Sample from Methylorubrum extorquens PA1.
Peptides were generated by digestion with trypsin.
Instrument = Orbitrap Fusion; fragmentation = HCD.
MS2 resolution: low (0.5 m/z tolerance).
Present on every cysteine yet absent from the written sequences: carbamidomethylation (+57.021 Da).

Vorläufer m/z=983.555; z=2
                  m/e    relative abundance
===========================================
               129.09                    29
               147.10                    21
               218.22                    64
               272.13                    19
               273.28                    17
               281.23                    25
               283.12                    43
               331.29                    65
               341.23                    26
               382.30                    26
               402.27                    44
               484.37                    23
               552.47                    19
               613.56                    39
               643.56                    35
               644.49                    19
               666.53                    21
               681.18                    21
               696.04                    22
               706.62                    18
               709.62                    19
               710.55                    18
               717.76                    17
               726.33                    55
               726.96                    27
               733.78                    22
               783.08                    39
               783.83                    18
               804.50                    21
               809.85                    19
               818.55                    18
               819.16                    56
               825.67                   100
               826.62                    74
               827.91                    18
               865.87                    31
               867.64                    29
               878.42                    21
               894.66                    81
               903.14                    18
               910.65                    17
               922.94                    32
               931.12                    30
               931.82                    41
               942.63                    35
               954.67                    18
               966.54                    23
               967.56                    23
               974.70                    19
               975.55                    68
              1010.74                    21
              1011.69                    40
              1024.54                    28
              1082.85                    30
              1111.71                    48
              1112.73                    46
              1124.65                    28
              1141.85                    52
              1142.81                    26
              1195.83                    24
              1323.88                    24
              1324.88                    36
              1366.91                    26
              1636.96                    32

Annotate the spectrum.
147.10 -> y(1) +K; 218.22 -> y(2) +A; 331.29 -> y(3) +L; 402.27 -> y(4) +A; 643.56 -> y(6) +QI; 942.63 -> y(9) +SPD; 1141.85 -> y(11) +QA; 484.37 -> b(4); 710.55 -> b(6) +LL; 825.67 -> b(7) +D; 1024.54 -> b(9) +QA; 1111.71 -> b(10) +S; 1323.88 -> b(12) +PD; 783.08 -> b(14)++ +QI; 818.55 -> b(15)++ +A; 910.65 -> b(17)++ +LA; 1124.65 -> y(11)-NH3; 341.23 -> a(3); 974.70 -> precursor-H2O++; 1142.81 -> y(11) isotope

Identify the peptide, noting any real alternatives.
1) VIRDLLDQASPDQIALAK (prob. 99%)

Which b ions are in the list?
b4, b6, b7, b9, b10, b12, b14, b15 and b17.

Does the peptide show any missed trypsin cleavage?
1 altogether: after R3.